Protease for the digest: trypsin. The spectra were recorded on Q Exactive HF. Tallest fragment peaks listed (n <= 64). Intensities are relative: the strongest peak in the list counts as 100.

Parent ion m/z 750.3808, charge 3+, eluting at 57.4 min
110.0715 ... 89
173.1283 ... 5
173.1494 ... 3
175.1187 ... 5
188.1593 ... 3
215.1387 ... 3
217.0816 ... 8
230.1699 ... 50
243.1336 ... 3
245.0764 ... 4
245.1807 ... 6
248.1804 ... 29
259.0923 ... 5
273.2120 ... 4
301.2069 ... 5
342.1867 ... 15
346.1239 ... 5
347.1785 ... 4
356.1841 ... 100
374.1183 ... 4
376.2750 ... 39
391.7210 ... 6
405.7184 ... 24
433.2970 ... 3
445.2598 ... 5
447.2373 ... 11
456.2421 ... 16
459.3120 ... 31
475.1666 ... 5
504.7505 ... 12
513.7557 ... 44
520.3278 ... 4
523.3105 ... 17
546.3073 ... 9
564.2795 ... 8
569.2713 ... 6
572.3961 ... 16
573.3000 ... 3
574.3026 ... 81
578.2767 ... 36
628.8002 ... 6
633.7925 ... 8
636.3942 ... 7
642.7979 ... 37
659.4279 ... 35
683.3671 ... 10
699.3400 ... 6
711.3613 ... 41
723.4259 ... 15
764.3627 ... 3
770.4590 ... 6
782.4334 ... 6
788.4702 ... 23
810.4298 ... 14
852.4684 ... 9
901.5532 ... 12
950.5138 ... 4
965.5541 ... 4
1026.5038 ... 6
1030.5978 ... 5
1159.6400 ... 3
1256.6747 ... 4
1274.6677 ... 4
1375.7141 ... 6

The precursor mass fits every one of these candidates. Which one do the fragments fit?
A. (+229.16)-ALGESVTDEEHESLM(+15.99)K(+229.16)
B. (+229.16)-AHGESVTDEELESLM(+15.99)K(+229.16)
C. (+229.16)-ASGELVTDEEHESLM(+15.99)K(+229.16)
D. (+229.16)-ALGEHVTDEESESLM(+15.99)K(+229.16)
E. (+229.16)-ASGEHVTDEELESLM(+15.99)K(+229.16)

(E)

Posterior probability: 99%
Peak labels: 356.1841 b5++, 110.0715 imm H, 574.3026 b4+, 230.1699 whole tag, 513.7557 b8++, 711.3613 b5+, 376.2750 y1+, 642.7979 b10++, 578.2767 b9++, 659.4279 y4-CH4SO+, 459.3120 y2-CH4SO+, 405.7184 b6++, 788.4702 y5-CH4SO+, 523.3105 y2+, 456.2421 b7++, 572.3961 y3-CH4SO+, 723.4259 y4+, 810.4298 b6+, 504.7505 b8-H2O++, 901.5532 y6-CH4SO+, 447.2373 b7-H2O++, 683.3671 a5+, 852.4684 y5+, 546.3073 a4+, 633.7925 b10-H2O++, 217.0816 int TD, 636.3942 y3+, 1375.7141 y10-CH4SO+, 782.4334 a6+, 569.2713 b9-H2O++, 1026.5038 b8+, 699.3400 b11++, 475.1666 int TDEE, 301.2069 b1+, 346.1239 int TDE, 259.0923 int EE, 445.2598 b3+, 1030.5978 y7-CH4SO+, 1274.6677 y9-CH4SO+, 374.1183 int DEE, 245.0764 int DE, 273.2120 a1+, 965.5541 y6+, 347.1785 b5-H2O++, 215.1387 int EL-CO, 243.1336 int EL, 1159.6400 y8-CH4SO+